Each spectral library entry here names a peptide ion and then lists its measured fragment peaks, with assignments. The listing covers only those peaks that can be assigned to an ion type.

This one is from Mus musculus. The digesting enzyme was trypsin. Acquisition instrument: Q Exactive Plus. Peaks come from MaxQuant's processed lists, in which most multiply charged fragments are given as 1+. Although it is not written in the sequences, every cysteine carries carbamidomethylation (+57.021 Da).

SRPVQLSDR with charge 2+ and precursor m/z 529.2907
84.045;1.3 Imm-Q-NH3
86.097;3.7 Imm-L/I
101.072;1.9 Imm-Q
112.088;4.8 Imm-R-NH3
158.093;3.6 y1-NH3+
169.134;4.5 internal PV-CO
175.120;24.9 y1+
197.129;2.5 internal PV
203.067;1.0 internal SD
227.115;27.9 b2-NH3+
244.142;10.4 b2+
273.121;2.0 y2-NH3+
284.665;1.1 b5++
325.188;4.4 internal PVQ
360.152;1.6 y3-NH3+
377.180;1.2 y3+
440.265;1.4 b4+
490.266;3.1 y4+
568.324;3.7 b5+
601.297;2.2 y5-NH3+
618.324;5.4 y5+
653.414;1.8 a6+
681.413;2.0 b6+
717.390;1.8 y6+
797.423;1.1 y7-NH3+
814.445;33.2 y7+
883.468;9.2 b8+
953.521;2.0 y8-NH3+
1057.580;100.0 precursor+
How sure: 99%